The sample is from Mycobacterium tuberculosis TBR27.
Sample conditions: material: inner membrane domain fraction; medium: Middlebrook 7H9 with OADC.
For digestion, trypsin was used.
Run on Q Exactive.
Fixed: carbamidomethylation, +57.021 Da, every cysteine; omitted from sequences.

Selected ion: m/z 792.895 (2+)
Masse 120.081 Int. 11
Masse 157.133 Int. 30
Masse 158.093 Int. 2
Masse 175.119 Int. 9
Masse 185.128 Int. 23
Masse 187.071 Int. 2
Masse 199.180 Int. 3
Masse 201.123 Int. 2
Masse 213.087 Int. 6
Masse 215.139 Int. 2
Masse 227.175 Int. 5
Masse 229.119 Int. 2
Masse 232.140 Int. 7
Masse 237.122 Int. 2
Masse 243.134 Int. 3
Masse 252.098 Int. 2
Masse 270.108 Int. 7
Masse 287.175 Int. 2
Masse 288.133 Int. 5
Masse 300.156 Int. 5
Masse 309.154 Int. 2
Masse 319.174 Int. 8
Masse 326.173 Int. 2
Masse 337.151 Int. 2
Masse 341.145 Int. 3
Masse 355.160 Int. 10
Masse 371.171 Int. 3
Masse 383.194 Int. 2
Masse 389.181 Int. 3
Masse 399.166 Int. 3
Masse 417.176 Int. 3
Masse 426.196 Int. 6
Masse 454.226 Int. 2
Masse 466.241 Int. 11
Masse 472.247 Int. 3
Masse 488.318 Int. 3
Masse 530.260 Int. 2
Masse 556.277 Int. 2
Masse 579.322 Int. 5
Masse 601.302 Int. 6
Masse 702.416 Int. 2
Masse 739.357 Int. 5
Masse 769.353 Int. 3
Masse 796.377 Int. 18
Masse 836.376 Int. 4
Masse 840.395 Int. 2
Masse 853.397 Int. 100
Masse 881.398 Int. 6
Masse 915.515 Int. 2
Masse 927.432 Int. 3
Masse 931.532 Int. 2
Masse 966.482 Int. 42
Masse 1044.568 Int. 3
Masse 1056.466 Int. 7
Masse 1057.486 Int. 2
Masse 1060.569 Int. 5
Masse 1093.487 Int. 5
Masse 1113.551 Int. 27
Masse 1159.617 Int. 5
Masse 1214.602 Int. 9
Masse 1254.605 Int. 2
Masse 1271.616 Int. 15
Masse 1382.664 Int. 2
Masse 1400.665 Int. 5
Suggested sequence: ALEGTFLGGCIFSGR (prob. 0.99)
Explained intensity: 74%; Backbone bonds with an ion: 13 of 14; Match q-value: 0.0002; Source protein: KsdD-like steroid dehydrogenase Rv0785 (Rv0785, P71838); Protein's organism: Mycobacterium tuberculosis; Measured neutral mass: 1583.775 Da
Matched peaks:
m/z 175.119: y1
m/z 232.140: y2
m/z 319.174: y3
m/z 466.241: y4
m/z 579.322: y5
m/z 739.357: y6
m/z 796.377: y7
m/z 853.397: y8
m/z 966.482: y9
m/z 1113.551: y10
m/z 1214.602: y11
m/z 1271.616: y12
m/z 1400.665: y13
m/z 185.128: b2
m/z 472.247: b5
m/z 158.093: y1-NH3
m/z 836.376: y8-NH3
m/z 1254.605: y12-NH3
m/z 1382.664: y13-H2O
m/z 454.226: b5-H2O
m/z 601.302: b6-H2O
m/z 157.133: a2
m/z 187.071: int EG
m/z 215.139: int LE-CO
m/z 243.134: int LE
m/z 300.156: int LEG
m/z 120.081: imm. F
Probably co-isolated: QATAAVENVVDTIVR/2 at m/z 793.43, with y4 488.318, y6 702.416, y8 915.515, y9 1044.568